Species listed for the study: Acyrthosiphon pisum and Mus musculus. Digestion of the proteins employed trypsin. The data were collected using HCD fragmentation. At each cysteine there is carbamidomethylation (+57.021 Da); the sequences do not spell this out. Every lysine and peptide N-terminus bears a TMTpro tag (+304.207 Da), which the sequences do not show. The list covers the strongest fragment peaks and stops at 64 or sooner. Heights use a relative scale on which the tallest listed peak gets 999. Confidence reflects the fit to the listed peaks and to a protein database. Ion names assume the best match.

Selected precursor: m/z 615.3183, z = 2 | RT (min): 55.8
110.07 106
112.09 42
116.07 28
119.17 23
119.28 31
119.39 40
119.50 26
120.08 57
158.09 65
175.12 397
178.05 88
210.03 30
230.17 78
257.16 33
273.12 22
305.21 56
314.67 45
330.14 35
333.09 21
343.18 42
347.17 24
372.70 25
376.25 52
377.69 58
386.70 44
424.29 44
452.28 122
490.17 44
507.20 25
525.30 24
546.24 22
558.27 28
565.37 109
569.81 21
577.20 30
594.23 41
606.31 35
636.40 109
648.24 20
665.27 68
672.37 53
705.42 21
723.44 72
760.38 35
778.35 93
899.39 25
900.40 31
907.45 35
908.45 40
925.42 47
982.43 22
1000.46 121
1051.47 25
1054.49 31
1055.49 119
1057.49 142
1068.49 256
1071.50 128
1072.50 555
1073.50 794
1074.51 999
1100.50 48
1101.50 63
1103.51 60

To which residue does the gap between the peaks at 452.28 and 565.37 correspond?
The difference is 113.09, which corresponds to leucine or isoleucine (L/I), residue mass 113.08.

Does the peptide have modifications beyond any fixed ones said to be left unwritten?
No, nothing to report.

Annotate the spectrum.
112.09 is imm R-NH3, 120.08 is imm F, 158.09 is y1-NH3, 175.12 is y1, 273.12 is y2-NH3, 305.21 is whole tag, 330.14 is y3-NH3, 333.09 is int(CGD), 347.17 is y3, 424.29 is a1, 452.28 is b1, 490.17 is y4-NH3, 507.20 is y4, 565.37 is b2, 577.20 is y5-NH3, 594.23 is y5, 606.31 is precursor-H2O 2+, 636.40 is b3, 648.24 is y6-NH3, 665.27 is y6, 705.42 is b4-H2O, 723.44 is b4, 778.35 is y7

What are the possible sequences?
* FLASCGDR 99%

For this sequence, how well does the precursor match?
Error +2.1 ppm vs. calculated m/z 615.3170.

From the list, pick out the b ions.
b1, b2, b3 and b4.

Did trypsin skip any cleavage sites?
The peptide contains none.